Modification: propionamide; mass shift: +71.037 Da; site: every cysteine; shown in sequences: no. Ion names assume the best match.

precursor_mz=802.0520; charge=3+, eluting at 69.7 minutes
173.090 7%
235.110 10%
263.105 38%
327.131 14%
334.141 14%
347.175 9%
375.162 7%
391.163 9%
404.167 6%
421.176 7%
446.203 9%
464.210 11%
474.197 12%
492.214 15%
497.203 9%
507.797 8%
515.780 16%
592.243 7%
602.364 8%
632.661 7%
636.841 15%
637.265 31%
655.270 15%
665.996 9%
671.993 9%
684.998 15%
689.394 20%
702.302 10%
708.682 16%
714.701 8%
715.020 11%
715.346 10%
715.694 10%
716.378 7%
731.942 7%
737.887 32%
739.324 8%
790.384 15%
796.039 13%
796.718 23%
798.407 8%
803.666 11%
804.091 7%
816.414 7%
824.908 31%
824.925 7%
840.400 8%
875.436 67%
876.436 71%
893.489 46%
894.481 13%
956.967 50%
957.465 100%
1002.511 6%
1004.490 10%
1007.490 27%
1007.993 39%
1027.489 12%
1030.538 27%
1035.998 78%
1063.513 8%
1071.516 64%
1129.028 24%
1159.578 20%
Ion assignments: 235.11: a2, 263.11: b2, 334.14: b3, 391.16: b4, 474.20: b5-H2O, 492.21: b5, 515.78: y9(2+), 602.36: y5, 636.84: y11(2+), 637.27: b6-H2O, 655.27: b6, 689.39: y6, 737.89: y13(2+), 796.04: prec-H2O(3+), 824.91: y14(2+), 875.44: y15(2+), 893.49: y8, 956.97: y16(2+), 957.47: y16(2+) isotope, 1007.49: y17(2+), 1007.99: y17(2+) isotope, 1027.49: y18-NH3(2+), 1030.54: y9, 1036.00: y18(2+), 1071.52: y19(2+), 1129.03: y20(2+), 1159.58: y10
Top candidate: FDAGTYTCTTLEHGFSQTVVR
Posterior probability: 0.99
Other possibilities: nothing close
Modified residues: only the fixed ones | Molecular formula: C105H158N28O35S | Share of listed intensity explained: 67% | Bond coverage: 14 of 20 | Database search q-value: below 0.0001 | Protein: Semaphorin-3G (SEMA3G, Q9NS98) | Position in protein: 648-668 | Neutral mass: 2403.134 Da | Order taken from the database: G14-F15, Q17-R21

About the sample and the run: The origin of the sample is Homo sapiens. Sample details: material: cerebral cortex; clinical group: Alzheimer disease; extract: sarkosyl-insoluble fraction. The digesting enzyme was trypsin. Source instrument: timsTOF Pro.